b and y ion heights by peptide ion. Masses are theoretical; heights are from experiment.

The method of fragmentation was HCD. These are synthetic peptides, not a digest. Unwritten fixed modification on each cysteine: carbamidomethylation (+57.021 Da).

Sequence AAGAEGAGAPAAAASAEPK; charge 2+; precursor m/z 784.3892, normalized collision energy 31
143.081	5	b2
147.113	2	y1
200.103	22	b3
244.166	22	y2
271.140	15	b4
373.208	3	y3
400.183	8	b5
444.245	4	y4
456.743	5	y10++
457.204	10	b6
528.241	7	b7
531.277	10	y5
585.263	9	b8
602.314	8	y6
656.300	10	b9
673.352	8	y7
744.389	7	y8
753.353	1	b10
815.426	4	y9
824.390	2	b11
912.479	100	y10
966.464	1	b13
983.516	12	y11
1040.537	44	y12
1111.574	12	y13
1168.596	35	y14
1297.638	12	y15
1425.697	1	y17

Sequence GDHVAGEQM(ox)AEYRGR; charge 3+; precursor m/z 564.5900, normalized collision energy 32
175.119	2	y1
232.140	2	y2
276.156	6	y4++
310.115	69	b3
376.196	2	y6++
409.183	21	b4
480.220	8	b5
513.743	6	y8++
551.305	4	y4
578.264	3	y9++
606.775	29	y10++
642.294	100	y11++
666.284	3	b7
691.828	44	y12++
751.385	1	y6
760.357	2	y13++
794.343	1	b8

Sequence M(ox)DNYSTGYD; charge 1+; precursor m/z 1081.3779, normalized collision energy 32
263.070	91	b2
297.108	8	y2
377.113	100	b3
540.176	75	b4
542.209	5	y5
627.208	7	b5
785.277	6	b7

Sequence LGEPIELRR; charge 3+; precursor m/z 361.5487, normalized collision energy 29
171.113	7	b2
175.119	13	y1
222.656	6	y3++
287.177	2	y4++
300.155	1	b3
331.220	1	y2
343.719	3	y5++
392.245	99	y6++
397.208	1	b4
444.304	4	y3
456.767	10	y7++
485.277	100	y8++
573.347	5	y4
639.335	1	b6
686.431	3	y5
783.484	4	y6